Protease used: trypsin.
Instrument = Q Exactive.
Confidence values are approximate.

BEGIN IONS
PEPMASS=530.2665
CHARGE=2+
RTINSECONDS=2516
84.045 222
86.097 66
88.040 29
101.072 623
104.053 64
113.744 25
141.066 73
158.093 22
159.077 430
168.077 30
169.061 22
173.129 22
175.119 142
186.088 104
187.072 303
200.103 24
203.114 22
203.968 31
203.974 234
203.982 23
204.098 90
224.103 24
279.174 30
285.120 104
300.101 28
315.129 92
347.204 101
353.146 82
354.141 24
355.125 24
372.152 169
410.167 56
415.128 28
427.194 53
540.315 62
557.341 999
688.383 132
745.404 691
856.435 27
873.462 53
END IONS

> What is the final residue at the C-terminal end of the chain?
It is arginine (R).

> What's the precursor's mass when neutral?
1058.518 Da = 2 × (m/z − 1.00728).

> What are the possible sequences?
DAQGMPLTAR (prob. 99%)

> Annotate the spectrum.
{"imm. Q-NH3": 84.045, "imm. L/I": 86.097, "a1": 88.040, "imm. Q": 101.072, "imm. M": 104.053, "y1-NH3": 158.093, "a2": 159.077, "b2-H2O": 169.061, "y1": 175.119, "internal-QG": 186.088, "b2": 187.072, "internal-AQ": 200.103, "y5++": 279.174, "b3": 315.129, "y3": 347.204, "b4-H2O": 354.141, "b4-NH3": 355.125, "b4": 372.152, "y5-NH3": 540.315, "y5": 557.341, "y6": 688.383, "y7": 745.404, "y8-NH3": 856.435, "y8": 873.462}

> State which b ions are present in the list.
b2, b3 and b4.

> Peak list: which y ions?
y1, y3, y5, y6, y7 and y8.

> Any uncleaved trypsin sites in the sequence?
Missed sites: 0.

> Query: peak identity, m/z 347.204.
The annotation at m/z 347.204 is y3, which stands for the last 3 residues (TAR), charge 1+.